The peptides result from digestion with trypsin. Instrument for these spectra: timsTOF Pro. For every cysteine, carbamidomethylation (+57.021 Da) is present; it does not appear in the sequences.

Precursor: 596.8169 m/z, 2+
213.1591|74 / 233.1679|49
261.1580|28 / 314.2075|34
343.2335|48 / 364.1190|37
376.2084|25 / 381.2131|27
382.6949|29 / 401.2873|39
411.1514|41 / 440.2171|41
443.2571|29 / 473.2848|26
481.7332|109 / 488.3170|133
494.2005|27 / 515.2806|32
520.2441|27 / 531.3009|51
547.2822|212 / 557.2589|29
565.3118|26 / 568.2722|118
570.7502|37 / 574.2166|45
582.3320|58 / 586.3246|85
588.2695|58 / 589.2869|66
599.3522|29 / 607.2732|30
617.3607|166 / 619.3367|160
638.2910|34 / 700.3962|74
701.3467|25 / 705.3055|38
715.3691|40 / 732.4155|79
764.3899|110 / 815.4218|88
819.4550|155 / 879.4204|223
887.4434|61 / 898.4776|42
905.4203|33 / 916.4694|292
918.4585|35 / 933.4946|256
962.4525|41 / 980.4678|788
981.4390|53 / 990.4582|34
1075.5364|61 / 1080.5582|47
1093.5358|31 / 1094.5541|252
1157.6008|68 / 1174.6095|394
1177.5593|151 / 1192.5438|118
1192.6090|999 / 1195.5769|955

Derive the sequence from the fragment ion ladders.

Neutral mass 1191.619 Da (precursor m/z 596.8169, 2+).

y ions: C-terminus first, starting mass water plus a proton (19.018):
y(n) 401.2873: +382.2695 = an unassigned stretch
y(n) 488.3170: +87.0297 = S
y(n) 617.3607: +129.0437 = E
y(n) 764.3899: +147.0292 = M(+15.99)
y(n) 879.4204: +115.0305 = D
y(n) 980.4678: +101.0474 = T
y(n) 1093.5358: +113.0680 = L/I
Step from the final y ion to the whole peptide (MH+): 99.09 = V

b fragments, read from the N-terminus, starting with one proton (1.007):
b2 213.1591: +212.1518 = a gap (could be L/I + V, in either order)
b3 314.2075: +101.0484 = T
b(n) 705.3055: +391.0980 = an unassigned stretch
b(n) 905.4203: +200.1148 = a gap (could be L/I + S, or T + V, in either order)
Beyond the last b ion, up to the whole peptide (MH+, less water): 269.20 = a gap (could be L/I + R, in either order)

b 905.4203 plus y 401.2873 differs from the neutral mass plus two protons by 113.07 = L/I

So far the sequence reads VLTDM[Oxidation]ESL[269.20], with masses in place of the unread parts. I and L are not distinguished.

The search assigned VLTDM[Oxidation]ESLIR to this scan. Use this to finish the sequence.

IR accounts for the 269.20 gap (calc. 269.185).
Peptide mass: 1191.617 Da (calculated).

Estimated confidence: 99%
Labelled peaks: 401.2873 is y3, 488.3170 is y4, 617.3607 is y5, 764.3899 is y6, 382.6949 is y6^2+, 879.4204 is y7, 440.2171 is y7^2+, 980.4678 is y8, 1093.5358 is y9, 547.2822 is y9^2+, 213.1591 is b2, 314.2075 is b3, 705.3055 is b6, 905.4203 is b8, 599.3522 is y5-H2O, 700.3962 is y6-CH4SO, 815.4218 is y7-CH4SO, 916.4694 is y8-CH4SO, 962.4525 is y8-H2O, 481.7332 is y8-H2O^2+, 1075.5364 is y9-H2O, 515.2806 is y9-CH4SO^2+